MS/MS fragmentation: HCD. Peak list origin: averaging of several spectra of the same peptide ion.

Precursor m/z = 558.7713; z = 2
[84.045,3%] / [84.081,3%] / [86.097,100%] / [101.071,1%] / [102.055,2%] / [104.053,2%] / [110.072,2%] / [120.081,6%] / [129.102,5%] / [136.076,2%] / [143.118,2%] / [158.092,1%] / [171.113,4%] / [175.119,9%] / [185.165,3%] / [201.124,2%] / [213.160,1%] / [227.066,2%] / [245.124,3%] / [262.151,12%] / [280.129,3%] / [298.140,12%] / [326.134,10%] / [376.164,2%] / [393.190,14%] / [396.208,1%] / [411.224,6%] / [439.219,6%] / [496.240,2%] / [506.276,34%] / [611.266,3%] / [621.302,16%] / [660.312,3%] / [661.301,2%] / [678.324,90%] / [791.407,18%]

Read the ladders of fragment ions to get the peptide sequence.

Given a precursor m/z of 558.7713 and a charge of 2+, the neutral mass equals 1115.528 Da.

Beginning at water plus a proton (19.018), read the y ions from the C-terminus:
y1 175.119: +156.101 = R
y2 262.151: +87.032 = S
y3 393.190: +131.039 = M
y4 506.276: +113.086 = L/I
y5 621.302: +115.026 = D
y6 678.324: +57.022 = G
y7 791.407: +113.083 = L/I
Delta (MH+ - last y): 325.13 = an open gap

We read the b series from the N-terminus, starting from a proton (1.007):
b 227.066: +226.059 = an open gap
b 326.134: +99.068 = V
b 439.219: +113.085 = L/I
b 496.240: +57.021 = G
b 611.266: +115.026 = D

Reading, N- to C-terminus: [226.059]VLGDLMSR (unresolved stretches are given as masses). L is written for L/I.

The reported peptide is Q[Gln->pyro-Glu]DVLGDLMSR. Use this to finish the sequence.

- Q[Gln->pyro-Glu]D: calculated 226.059, observed 226.059
Total: 1115.528 Da calculated, 1115.528 Da from the precursor.

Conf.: secure, 99%
Peak annotations:
84.045 a1
86.097 immonium L/I
104.053 immonium M
143.118 int. LG-CO
158.092 y1-NH3
171.113 int. LG
175.119 y1
185.165 int. VL-CO
213.160 int. VL
227.066 b2
245.124 y2-NH3
262.151 y2
298.140 a3
326.134 b3
376.164 y3-NH3
393.190 y3
396.208 y7++
411.224 a4
439.219 b4
496.240 b5
506.276 y4
611.266 b6
621.302 y5
660.312 y6-H2O
661.301 y6-NH3
678.324 y6
791.407 y7